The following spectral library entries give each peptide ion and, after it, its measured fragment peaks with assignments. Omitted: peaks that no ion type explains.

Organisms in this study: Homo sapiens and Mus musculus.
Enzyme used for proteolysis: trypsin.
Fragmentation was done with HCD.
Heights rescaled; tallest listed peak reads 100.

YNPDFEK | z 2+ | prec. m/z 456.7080
120.081 [5.66] imm(F)
129.102 [13.70] y1-H2O
130.086 [3.31] y1-NH3
136.076 [100.00] imm(Y)
147.113 [9.72] y1
185.093 [1.88] internal PD-CO
212.103 [1.47] internal NP
213.087 [12.55] internal PD
250.119 [7.31] a2
258.144 [4.88] y2-H2O
261.087 [15.82] b2-NH3
263.102 [1.41] internal DF
276.155 [5.26] y2
277.118 [3.83] internal FE
278.113 [15.17] b2
318.155 [8.95] y5^2
360.155 [10.15] internal PDF
392.144 [1.10] internal DFE
423.223 [16.20] y3
489.197 [10.96] internal PDFE
538.251 [9.14] y4
617.294 [3.31] y5-H2O
635.303 [62.94] y5
732.322 [1.97] y6-NH3
749.343 [8.30] y6
Estimated probability: 99%

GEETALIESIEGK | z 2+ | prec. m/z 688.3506
129.102 [100.00] y1-H2O
130.086 [32.31] y1-NH3
147.113 [49.80] y1
159.077 [49.57] a2
187.071 [72.58] b2
533.295 [23.86] y5
662.330 [36.19] y6
679.339 [19.02] precursor-H2O^2
775.416 [81.09] y7
888.513 [47.64] y8
959.547 [27.76] y9
Estimated probability: 99%

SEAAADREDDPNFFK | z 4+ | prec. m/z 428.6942
115.087 [36.74] internal AA-CO
120.081 [100.00] imm(F)
129.102 [68.07] y1-H2O
130.086 [41.75] y1-NH3
143.081 [28.34] internal AA
147.113 [73.68] y1
189.087 [90.92] a2
212.103 [17.69] internal PN
217.082 [85.99] b2
288.119 [30.74] b3
294.182 [28.30] y2
318.160 [10.07] y5-NH3^2
359.157 [9.99] b4
441.249 [25.34] y3
516.204 [12.54] internal DRED
538.266 [20.17] y4-NH3
555.291 [13.66] y4
635.317 [18.53] y5-NH3
783.332 [10.71] b14^2
1060.425 [17.19] b10
Estimated probability: 99%

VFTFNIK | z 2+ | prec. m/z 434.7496
120.081 [100.00] imm(F)
129.102 [9.19] y1-H2O
130.086 [6.07] y1-NH3
147.113 [11.82] y1
200.139 [6.41] internal NI-CO
219.149 [60.21] a2
221.128 [9.77] internal FT-CO
228.135 [3.20] internal NI
231.114 [2.49] internal FT-H2O
242.186 [1.21] y2-H2O
247.144 [12.25] b2
249.123 [14.84] internal FT
260.196 [9.34] y2
262.117 [8.34] internal FN
357.214 [6.56] y3-NH3
363.166 [25.10] internal TFN
374.240 [16.54] y3
376.208 [4.05] y6-H2O^2
385.215 [1.48] y6^2
425.744 [1.31] precursor-H2O^2
476.249 [4.27] internal TFNI
504.279 [2.03] y4-NH3
510.234 [6.92] internal FTFN
521.309 [13.48] y4
604.346 [1.53] y5-H2O
622.355 [66.50] y5
751.412 [17.27] y6-H2O
769.424 [39.75] y6
Estimated probability: 98%

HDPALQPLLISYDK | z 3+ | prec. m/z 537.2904
110.071 [82.48] imm(H)
129.102 [100.00] y1-H2O
130.086 [50.66] y1-NH3
136.076 [70.80] imm(Y)
147.113 [66.01] y1
253.093 [40.91] b2
262.140 [20.39] y2
284.125 [20.06] internal DPA
421.181 [74.08] b4
474.780 [16.99] y8^2
512.232 [33.92] y4
534.274 [42.55] b5
625.315 [27.15] y5
662.328 [62.99] b6
738.407 [45.67] y6
948.539 [54.82] y8
Estimated probability: 99%